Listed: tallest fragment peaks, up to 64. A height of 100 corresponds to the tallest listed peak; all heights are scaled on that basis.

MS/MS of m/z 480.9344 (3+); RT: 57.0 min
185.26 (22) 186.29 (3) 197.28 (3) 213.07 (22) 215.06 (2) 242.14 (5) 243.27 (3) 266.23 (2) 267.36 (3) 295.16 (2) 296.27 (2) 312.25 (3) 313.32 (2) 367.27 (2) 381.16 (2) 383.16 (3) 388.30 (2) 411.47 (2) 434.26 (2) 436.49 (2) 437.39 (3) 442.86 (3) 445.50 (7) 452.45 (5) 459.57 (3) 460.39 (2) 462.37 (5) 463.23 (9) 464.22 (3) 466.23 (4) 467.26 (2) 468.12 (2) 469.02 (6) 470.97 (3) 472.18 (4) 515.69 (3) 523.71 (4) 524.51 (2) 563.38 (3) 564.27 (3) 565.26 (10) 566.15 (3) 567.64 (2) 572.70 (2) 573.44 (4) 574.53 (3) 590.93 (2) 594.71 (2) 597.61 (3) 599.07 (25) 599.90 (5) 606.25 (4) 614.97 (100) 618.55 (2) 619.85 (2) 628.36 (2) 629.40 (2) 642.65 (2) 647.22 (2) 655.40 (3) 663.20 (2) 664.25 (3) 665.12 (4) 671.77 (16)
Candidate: VLVVHDGFE[+57.0215]GLAK
Confidence: long shot, 35%
Other possibilities: VLVVHDGFEGLAK[+57.0215], long shot, 15%; VLVVH[+57.0215]DGFEGLAK, long shot, 10%; VLVVHD[+57.0215]GFEGLAK, long shot, 5%
Positional isomers that this scan does not fully resolve.
Neutral mass: 1439.781 Da
Peaks accounted for for the first candidate:
mz,ion
565.26,y10^2
614.97,y11^2
671.77,y12^2
213.07,b2
312.25,b3
185.26,a2

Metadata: Species: Mus musculus. The sample: strain: C57BL/6J; material: soleus muscle; treatment: spaceflight. Proteins were cut into peptides with trypsin. Source instrument: LTQ Orbitrap Elite. Fragment masses are of low resolution, good to about 0.5 m/z.